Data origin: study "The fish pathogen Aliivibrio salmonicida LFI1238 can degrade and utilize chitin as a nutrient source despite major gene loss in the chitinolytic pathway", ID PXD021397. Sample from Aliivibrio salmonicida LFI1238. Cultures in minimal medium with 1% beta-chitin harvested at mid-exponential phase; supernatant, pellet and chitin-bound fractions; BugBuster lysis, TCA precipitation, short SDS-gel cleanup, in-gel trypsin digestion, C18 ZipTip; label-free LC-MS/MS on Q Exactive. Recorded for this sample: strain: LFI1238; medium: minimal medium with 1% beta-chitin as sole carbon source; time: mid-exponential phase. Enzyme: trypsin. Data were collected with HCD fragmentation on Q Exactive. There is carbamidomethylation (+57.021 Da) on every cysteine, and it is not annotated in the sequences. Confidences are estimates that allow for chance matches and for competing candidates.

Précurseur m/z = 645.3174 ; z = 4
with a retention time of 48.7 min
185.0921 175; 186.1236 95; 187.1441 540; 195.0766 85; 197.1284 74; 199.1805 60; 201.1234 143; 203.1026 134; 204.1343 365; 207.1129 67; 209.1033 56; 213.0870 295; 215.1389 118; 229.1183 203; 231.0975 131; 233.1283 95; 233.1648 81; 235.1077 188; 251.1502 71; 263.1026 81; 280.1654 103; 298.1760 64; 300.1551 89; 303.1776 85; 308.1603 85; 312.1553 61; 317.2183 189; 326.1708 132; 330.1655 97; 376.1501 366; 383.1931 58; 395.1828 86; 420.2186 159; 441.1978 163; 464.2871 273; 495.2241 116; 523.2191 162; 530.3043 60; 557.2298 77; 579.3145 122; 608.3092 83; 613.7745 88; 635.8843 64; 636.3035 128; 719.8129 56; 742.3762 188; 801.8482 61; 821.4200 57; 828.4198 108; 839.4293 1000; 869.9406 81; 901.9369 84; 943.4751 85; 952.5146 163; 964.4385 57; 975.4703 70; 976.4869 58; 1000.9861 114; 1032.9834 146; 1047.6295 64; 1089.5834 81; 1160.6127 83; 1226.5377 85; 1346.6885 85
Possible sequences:
#1 AVETIDFM(+15.99)TAHWAHLPYDFLGK: high
PTMs: oxidation on M8; Elemental formula: C121H172N28O33S; Monoisotopic mass: 2577.2362 Da; Error: +1.7 ppm; Intensity explained: 52%; Cleavages seen: 14 of 21; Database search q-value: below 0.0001; Protein: GMP synthase [glutamine-hydrolyzing] (guaA, B6EGZ6); Residues: 466-487; Residues whose order the peaks leave open: A1-E3, T4-I5, T9-H11, A13-H14, G21-K22
Fragment ions: 186.12 = y2-H2O+, 204.13 = y2+, 300.16 = b3+, 312.16 = internal-VET-H2O, 317.22 = y3+, 330.17 = internal-VET, 376.15 = internal-PYD, 383.19 = b4-H2O+, 395.18 = internal-AHW, 420.22 = y7++, 464.29 = y4+, 523.22 = internal-IDFM(+15.99), 579.31 = y5+, 636.30 = internal-PYDFL, 742.38 = y6+, 821.42 = y7-H2O+, 828.42 = y14++, 839.43 = y7+, 869.94 = y15-CH4SO++, 901.94 = y15++, 943.48 = y16-CH4SO++, 952.51 = y8+, 975.47 = y16++, 1000.99 = y17-CH4SO++, 1032.98 = y17++, 1160.61 = y10+, 1346.69 = y11+